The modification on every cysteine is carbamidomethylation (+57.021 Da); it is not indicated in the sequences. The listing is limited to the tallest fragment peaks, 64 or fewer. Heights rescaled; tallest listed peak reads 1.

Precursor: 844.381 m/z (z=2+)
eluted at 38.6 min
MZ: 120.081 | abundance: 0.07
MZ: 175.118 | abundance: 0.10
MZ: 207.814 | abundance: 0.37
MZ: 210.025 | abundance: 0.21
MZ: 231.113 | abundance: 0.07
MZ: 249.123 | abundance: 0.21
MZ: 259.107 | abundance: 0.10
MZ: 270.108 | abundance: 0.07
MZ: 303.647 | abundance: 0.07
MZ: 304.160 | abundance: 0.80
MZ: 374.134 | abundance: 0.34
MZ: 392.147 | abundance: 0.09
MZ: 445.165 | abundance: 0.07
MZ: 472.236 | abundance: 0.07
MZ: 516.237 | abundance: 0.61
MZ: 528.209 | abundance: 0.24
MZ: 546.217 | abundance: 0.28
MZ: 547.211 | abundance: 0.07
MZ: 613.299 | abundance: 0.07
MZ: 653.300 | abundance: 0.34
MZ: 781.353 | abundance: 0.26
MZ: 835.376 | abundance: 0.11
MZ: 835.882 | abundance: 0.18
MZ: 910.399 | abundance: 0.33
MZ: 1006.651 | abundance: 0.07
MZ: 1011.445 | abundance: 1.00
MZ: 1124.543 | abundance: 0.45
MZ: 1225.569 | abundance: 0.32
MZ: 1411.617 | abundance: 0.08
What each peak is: 175.118 -> y1 +R, 304.160 -> y2 +E, 516.237 -> y4 +PD, 653.300 -> y5 +H, 781.353 -> y6 +Q, 910.399 -> y7 +E, 1011.445 -> y8 +T, 1124.543 -> y9 +I, 1225.569 -> y10 +T, 613.299 -> y10++, 392.147 -> b3 +EFD, 259.107 -> b2-H2O, 374.134 -> b3-H2O, 445.165 -> b4-H2O, 546.217 -> b5-H2O, 249.123 -> a2, 835.376 -> precursor-H2O++, 835.882 -> precursor-NH3++, 472.236 -> int. ITEQ, 120.081 -> Imm-F
Top hit: EFDATITEQHPDER
Probability: 0.99
Other candidates: none
Formula: C71H106N20O28 | Matched intensity: 82% | Cleavages seen: 10 of 13 | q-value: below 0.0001 | Precursor neutral mass: 1686.747 Da | Stretches of unproven order: E1-D3, P11-D12

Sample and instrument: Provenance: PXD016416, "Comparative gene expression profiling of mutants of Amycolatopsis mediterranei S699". The sample comes from Amycolatopsis mediterranei S699. The sample: material: cells. Protease: trypsin. Data acquired on Q Exactive.